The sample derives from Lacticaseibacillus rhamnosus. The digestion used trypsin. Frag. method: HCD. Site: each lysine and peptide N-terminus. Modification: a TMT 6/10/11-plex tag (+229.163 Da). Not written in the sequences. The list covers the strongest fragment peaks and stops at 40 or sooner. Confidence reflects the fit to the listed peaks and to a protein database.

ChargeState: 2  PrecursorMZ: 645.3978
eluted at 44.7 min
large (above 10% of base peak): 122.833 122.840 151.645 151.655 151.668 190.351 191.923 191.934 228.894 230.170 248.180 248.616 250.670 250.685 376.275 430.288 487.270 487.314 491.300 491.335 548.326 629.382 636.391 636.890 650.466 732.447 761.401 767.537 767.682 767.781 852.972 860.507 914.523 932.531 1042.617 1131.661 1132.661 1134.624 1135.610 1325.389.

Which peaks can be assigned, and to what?
y1 +K at 376.275 | y2 +D at 491.300 | y3 +G at 548.326 | y5 +AL at 732.447 | y6 +Q at 860.507 | b2 +SL at 430.288 | b4 +QA at 629.382 | b7 +LGD at 914.523 | prec-H2O++ at 636.391 | prec-NH3++ at 636.890 | intact tag at 230.170

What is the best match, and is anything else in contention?
#1 SLQALGDK, probability 99%

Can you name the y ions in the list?
y1, y2, y3, y5 and y6.

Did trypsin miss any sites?
Missed cleavages: none.

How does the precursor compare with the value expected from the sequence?
Theoretical m/z = 645.3951, thus error = +4.2 ppm.

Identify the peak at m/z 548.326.
m/z 548.326 is due to y3, that is, the last 3 residues (GDK), charge 1+.